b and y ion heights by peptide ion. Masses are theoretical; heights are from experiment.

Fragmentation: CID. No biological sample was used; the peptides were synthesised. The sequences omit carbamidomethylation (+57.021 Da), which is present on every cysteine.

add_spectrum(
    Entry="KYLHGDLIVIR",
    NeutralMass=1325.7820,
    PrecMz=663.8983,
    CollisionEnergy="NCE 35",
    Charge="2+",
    peak_list=[(288.203, 5, "y2"), (292.166, 5, "b2"), (300.169, 1, "b5 2+"), (307.223, 1, "y5 2+"), (387.271, 30, "y3"), (393.248, 1, "y7 2+"), (405.250, 13, "b3"), (414.224, 7, "b7 2+"), (461.777, 62, "y8 2+"), (470.766, 1, "b8 2+"), (500.355, 23, "y4"), (518.319, 35, "y9 2+"), (520.300, 3, "b9 2+"), (542.309, 35, "b4"), (576.842, 2, "b10 2+"), (599.330, 5, "b5"), (599.851, 93, "y10 2+"), (613.440, 44, "y5"), (714.357, 21, "b6"), (728.466, 12, "y6"), (785.488, 100, "y7"), (827.441, 4, "b7"), (922.547, 94, "y8"), (940.525, 9, "b8"), (1035.631, 38, "y9"), (1039.594, 7, "b9"), (1152.678, 11, "b10"), (1198.694, 11, "y10")]
)

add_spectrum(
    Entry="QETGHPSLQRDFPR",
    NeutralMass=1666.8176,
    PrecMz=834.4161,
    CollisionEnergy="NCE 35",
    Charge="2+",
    peak_list=[(272.172, 4, "y2"), (359.156, 2, "b3"), (369.164, 1, "b7 2+"), (416.178, 1, "b4"), (419.240, 100, "y3"), (466.259, 1, "y7 2+"), (534.267, 8, "y4"), (553.237, 5, "b5"), (558.301, 5, "y9 2+"), (567.786, 1, "b10 2+"), (625.300, 1, "b11 2+"), (626.831, 6, "y10 2+"), (650.289, 1, "b6"), (655.342, 8, "y11 2+"), (690.368, 5, "y5"), (698.834, 3, "b12 2+"), (705.865, 83, "y12 2+"), (737.321, 1, "b7"), (747.360, 10, "b13 2+"), (770.387, 31, "y13 2+"), (818.427, 5, "y6"), (850.405, 1, "b8"), (931.511, 2, "y7"), (978.464, 1, "b9"), (1018.543, 1, "y8"), (1115.596, 14, "y9"), (1134.565, 3, "b10"), (1249.592, 99, "b11"), (1252.655, 2, "y10"), (1309.676, 1, "y11"), (1396.660, 5, "b12"), (1410.724, 1, "y12"), (1493.713, 3, "b13"), (1539.766, 1, "y13")]
)

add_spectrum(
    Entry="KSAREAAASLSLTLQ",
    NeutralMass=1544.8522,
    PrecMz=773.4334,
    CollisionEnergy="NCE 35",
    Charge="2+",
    peak_list=[(216.134, 1, "b2"), (260.160, 6, "y2"), (287.171, 1, "b3"), (361.208, 4, "y3"), (393.217, 1, "b8 2+"), (443.272, 2, "b4"), (474.292, 3, "y4"), (493.275, 4, "b10 2+"), (536.791, 5, "b11 2+"), (561.324, 6, "y5"), (572.315, 5, "b5"), (593.333, 11, "b12 2+"), (630.351, 3, "y12 2+"), (643.857, 38, "b13 2+"), (665.870, 1, "y13 2+"), (674.408, 6, "y6"), (700.399, 100, "b14 2+"), (709.386, 16, "y14 2+"), (714.389, 14, "b7"), (761.440, 11, "y7"), (785.426, 16, "b8"), (832.477, 4, "y8"), (872.458, 8, "b9"), (903.515, 3, "y9"), (974.552, 4, "y10"), (985.543, 20, "b10"), (1072.575, 7, "b11"), (1103.594, 2, "y11"), (1185.659, 20, "b12"), (1259.695, 1, "y12"), (1286.706, 10, "b13"), (1330.733, 2, "y13"), (1399.790, 10, "b14"), (1417.765, 5, "y14")]
)

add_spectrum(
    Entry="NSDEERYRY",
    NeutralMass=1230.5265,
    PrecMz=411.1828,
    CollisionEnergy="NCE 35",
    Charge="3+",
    peak_list=[(182.081, 4, "y1"), (202.082, 8, "b2"), (251.126, 1, "y3 2+"), (329.177, 12, "y4 2+"), (338.182, 2, "y2"), (366.151, 1, "b6 2+"), (393.698, 61, "y5 2+"), (446.152, 2, "b4"), (458.220, 21, "y6 2+"), (501.246, 6, "y3"), (515.733, 100, "y7 2+"), (525.734, 2, "b8 2+"), (559.249, 61, "y8 2+"), (575.194, 1, "b5"), (657.347, 1, "y4")]
)

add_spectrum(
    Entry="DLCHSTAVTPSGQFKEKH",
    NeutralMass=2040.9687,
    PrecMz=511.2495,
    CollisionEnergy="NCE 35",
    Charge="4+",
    peak_list=[(156.077, 8, "y1"), (181.108, 1, "y4 3+"), (207.111, 1, "y3 2+"), (229.118, 4, "b2"), (230.131, 1, "y5 3+"), (271.158, 1, "y4 2+"), (284.172, 1, "y2"), (307.124, 1, "b5 2+"), (357.647, 3, "b6 2+"), (393.166, 10, "b7 2+"), (408.722, 1, "y6 2+"), (413.214, 1, "y3"), (442.700, 34, "b8 2+"), (480.749, 12, "y8 2+"), (506.263, 1, "y14 3+"), (526.208, 2, "b4"), (529.275, 100, "y9 2+"), (541.309, 2, "y4"), (541.750, 2, "b10 2+"), (551.950, 4, "y15 3+"), (579.799, 47, "y10 2+"), (585.266, 3, "b11 2+"), (613.240, 2, "b5"), (613.777, 2, "b12 2+"), (629.333, 38, "y11 2+"), (629.640, 38, "b17 3+"), (664.852, 8, "y12 2+"), (677.806, 2, "b13 2+"), (688.378, 4, "y5"), (714.288, 4, "b6"), (715.375, 2, "y13 2+"), (751.341, 1, "b14 2+"), (758.891, 1, "y14 2+"), (785.325, 14, "b7"), (815.388, 1, "b15 2+"), (816.436, 1, "y6"), (827.421, 1, "y15 2+"), (873.458, 1, "y7"), (879.909, 2, "b16 2+"), (884.393, 9, "b8"), (907.436, 1, "y16 2+"), (960.490, 1, "y8"), (985.441, 5, "b9"), (1057.542, 1, "y9"), (1082.494, 1, "b10"), (1169.526, 1, "b11"), (1226.547, 1, "b12")]
)

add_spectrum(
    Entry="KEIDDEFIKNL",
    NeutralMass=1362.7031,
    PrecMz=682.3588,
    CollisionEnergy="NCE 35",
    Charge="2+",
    peak_list=[(246.145, 12, "y2"), (258.145, 3, "b2"), (365.666, 1, "b6 2+"), (371.229, 5, "b3"), (374.240, 26, "y3"), (382.221, 1, "y6 2+"), (439.201, 1, "b7 2+"), (486.256, 23, "b4"), (487.324, 11, "y4"), (497.248, 1, "y8 2+"), (553.790, 1, "y9 2+"), (559.790, 4, "b9 2+"), (601.283, 18, "b5"), (616.812, 74, "b10 2+"), (634.392, 10, "y5"), (730.325, 12, "b6"), (763.435, 16, "y6"), (877.394, 22, "b7"), (878.462, 35, "y7"), (990.478, 100, "b8"), (993.489, 8, "y8"), (1106.573, 14, "y9"), (1118.573, 58, "b9"), (1232.616, 1, "b10"), (1235.615, 17, "y10")]
)

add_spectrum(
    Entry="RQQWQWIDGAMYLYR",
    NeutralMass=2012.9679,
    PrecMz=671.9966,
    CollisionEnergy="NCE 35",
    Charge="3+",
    peak_list=[(226.137, 3, "y3 2+"), (285.167, 3, "b2"), (300.156, 11, "b4 2+"), (338.182, 32, "y2"), (364.185, 2, "b5 2+"), (373.189, 30, "y5 2+"), (413.226, 13, "b3"), (437.218, 3, "y7 2+"), (451.266, 22, "y3"), (457.225, 28, "b6 2+"), (494.731, 7, "y8 2+"), (513.767, 58, "b7 2+"), (551.273, 29, "y9 2+"), (571.281, 42, "b8 2+"), (599.305, 30, "b4"), (599.791, 30, "b9 2+"), (614.330, 86, "y4"), (635.310, 100, "b10 2+"), (644.313, 78, "y10 2+"), (700.830, 69, "b11 2+"), (708.342, 5, "y11 2+"), (727.363, 31, "b5"), (745.370, 53, "y5"), (782.362, 57, "b12 2+"), (801.382, 7, "y12 2+"), (816.407, 20, "y6"), (838.904, 100, "b13 2+"), (873.429, 37, "y7"), (913.443, 43, "b6"), (920.435, 29, "b14 2+"), (929.441, 1, "y14 2+"), (988.456, 64, "y8"), (1026.527, 5, "b7"), (1101.540, 15, "y9"), (1141.554, 7, "b8"), (1287.619, 3, "y10")]
)

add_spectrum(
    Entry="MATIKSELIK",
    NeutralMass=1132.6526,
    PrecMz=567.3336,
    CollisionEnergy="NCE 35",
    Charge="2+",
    peak_list=[(203.085, 8, "b2"), (260.197, 7, "y2"), (273.159, 1, "b5 2+"), (295.181, 1, "y5 2+"), (304.133, 19, "b3"), (359.229, 2, "y6 2+"), (373.281, 16, "y3"), (381.197, 2, "b7 2+"), (415.771, 6, "y7 2+"), (417.217, 7, "b4"), (466.295, 100, "y8 2+"), (501.813, 28, "y9 2+"), (502.324, 28, "y4"), (545.312, 9, "b5"), (589.356, 50, "y5"), (632.344, 5, "b6"), (717.451, 76, "y6"), (761.386, 14, "b7"), (830.535, 32, "y7"), (874.470, 28, "b8"), (931.582, 28, "y8"), (987.554, 46, "b9"), (1002.619, 10, "y9")]
)